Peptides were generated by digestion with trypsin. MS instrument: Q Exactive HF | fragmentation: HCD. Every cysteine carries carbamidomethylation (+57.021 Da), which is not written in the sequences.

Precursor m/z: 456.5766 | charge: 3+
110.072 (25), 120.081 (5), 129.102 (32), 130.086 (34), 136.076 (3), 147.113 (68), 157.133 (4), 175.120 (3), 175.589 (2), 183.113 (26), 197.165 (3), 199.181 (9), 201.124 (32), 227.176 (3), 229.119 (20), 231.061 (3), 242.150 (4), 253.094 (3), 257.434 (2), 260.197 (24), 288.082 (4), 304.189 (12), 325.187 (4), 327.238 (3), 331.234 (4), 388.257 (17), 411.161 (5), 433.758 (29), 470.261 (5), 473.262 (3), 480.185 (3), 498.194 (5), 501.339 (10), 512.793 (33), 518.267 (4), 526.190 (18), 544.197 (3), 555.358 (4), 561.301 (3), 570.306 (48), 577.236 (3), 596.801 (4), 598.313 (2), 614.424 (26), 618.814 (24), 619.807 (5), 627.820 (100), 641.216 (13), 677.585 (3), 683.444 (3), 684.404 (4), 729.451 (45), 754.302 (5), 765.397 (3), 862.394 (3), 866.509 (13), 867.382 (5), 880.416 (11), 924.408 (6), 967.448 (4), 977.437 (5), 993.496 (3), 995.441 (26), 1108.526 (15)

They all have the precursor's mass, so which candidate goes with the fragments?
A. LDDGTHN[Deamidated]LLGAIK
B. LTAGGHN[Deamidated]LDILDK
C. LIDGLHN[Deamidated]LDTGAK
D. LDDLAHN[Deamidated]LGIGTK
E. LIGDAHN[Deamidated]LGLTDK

A

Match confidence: 99%
Fragment assignments: 147.11 is y1+; 260.20 is y2+; 331.23 is y3+; 388.26 is y4+; 501.34 is y5+; 614.42 is y6+; 729.45 is y7+; 866.51 is y8+; 433.76 is y8++; 512.79 is y10++; 570.31 is y11++; 627.82 is y12++; 229.12 is b2+; 754.30 is b7+; 867.38 is b8+; 1108.53 is b11+; 129.10 is y1-H2O+; 130.09 is y1-NH3+; 561.30 is y11-H2O++; 618.81 is y12-H2O++; 201.12 is a2+; 199.18 is int LL-CO; 227.18 is int LL; 231.06 is int DD; 242.15 is int LGA; 253.09 is int HN[Deamidated]; 288.08 is int DDG; 411.16 is int DGTH; 110.07 is imm H